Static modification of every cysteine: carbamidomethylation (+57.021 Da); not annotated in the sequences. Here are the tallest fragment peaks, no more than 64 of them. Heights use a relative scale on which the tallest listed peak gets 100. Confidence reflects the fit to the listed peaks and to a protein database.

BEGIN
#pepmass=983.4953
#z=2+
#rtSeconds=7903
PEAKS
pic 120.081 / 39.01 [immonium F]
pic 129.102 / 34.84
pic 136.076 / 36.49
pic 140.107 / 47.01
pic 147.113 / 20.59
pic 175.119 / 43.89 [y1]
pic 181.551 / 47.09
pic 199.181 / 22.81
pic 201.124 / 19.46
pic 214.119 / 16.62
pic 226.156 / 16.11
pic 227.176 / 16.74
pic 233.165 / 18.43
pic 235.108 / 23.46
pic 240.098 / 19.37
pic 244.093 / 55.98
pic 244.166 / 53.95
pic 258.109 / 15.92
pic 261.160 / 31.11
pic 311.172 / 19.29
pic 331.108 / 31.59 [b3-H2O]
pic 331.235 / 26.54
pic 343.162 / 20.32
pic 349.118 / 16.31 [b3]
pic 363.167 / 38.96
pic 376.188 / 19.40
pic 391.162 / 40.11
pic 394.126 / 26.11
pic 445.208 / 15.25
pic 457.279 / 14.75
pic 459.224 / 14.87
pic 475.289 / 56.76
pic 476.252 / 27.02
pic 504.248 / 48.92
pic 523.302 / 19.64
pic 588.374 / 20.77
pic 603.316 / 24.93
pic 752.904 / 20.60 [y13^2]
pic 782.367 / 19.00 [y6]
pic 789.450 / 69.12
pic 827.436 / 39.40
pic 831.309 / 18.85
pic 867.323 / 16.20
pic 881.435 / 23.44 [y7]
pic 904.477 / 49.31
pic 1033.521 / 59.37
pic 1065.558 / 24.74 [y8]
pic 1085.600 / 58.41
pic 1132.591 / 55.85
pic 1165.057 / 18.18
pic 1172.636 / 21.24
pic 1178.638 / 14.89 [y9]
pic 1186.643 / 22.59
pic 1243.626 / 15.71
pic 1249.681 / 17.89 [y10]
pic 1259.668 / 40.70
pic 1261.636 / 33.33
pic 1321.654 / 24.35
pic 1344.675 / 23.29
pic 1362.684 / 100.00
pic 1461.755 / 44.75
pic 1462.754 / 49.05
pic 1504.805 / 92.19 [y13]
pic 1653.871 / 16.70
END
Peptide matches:
- TCSLPGTALK(+56.03)VSCFNVR	high, 90%
Chemical formula: C84H140N24O26S2 | Monoisotopic mass: 1964.9812 Da | Error: -2.6 ppm | Matched intensity: 17% | Bonds covered: 8 of 16 | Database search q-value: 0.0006 | Protein: Integrin alpha-V (ITGAV, P06756) | Order taken from the database: T1-S3, P5-T7, S12-V16

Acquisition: Species in the dataset: Escherichia coli and Homo sapiens. Sample conditions: strain: A549; material: cells; treatment: 4% formaldehyde fixation; dose: 1 mM labeling reagent; time: 30 min labeling; medium: Ham's F-12K with 10% FBS. Proteolytic enzyme: trypsin. Mass spectrometer: Orbitrap Eclipse. Fragmentation method: HCD.